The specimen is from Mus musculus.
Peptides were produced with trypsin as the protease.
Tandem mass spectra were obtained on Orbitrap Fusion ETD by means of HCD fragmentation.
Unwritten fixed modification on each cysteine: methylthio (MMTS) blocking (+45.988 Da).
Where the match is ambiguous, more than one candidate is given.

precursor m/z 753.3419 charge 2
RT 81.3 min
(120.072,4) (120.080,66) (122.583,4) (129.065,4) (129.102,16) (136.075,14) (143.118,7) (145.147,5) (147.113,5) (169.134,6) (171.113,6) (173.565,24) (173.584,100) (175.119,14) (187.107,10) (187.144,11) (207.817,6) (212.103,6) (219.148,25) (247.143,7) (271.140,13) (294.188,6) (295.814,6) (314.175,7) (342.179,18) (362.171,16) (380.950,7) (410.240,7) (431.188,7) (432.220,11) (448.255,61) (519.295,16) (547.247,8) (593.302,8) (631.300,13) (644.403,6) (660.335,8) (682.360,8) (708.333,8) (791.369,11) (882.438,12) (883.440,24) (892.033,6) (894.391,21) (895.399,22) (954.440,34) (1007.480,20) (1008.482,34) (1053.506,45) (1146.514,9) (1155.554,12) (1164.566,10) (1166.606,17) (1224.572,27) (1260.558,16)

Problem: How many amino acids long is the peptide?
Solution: 13 amino acid residues.

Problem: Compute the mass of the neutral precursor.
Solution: Applying (m/z − 1.00728) × 2 yields 1504.669 Da.

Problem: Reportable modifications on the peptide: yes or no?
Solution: Nope.

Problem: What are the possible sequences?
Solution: VFDCIEAYAPGFK (0.99)

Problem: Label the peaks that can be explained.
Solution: Imm-F 120.080, y4 448.255, a2 219.148, y5 519.295, y1-H2O 129.102, b3 362.171, Imm-Y 136.075, y8 882.438, y6 682.360, b2 247.143, y1 147.113

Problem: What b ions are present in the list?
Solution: b2 and b3.

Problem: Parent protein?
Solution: Pyridine nucleotide-disulfide oxidoreductase domain-containing protein 2 (Pyroxd2, Q3U4I7), residues 483 to 495.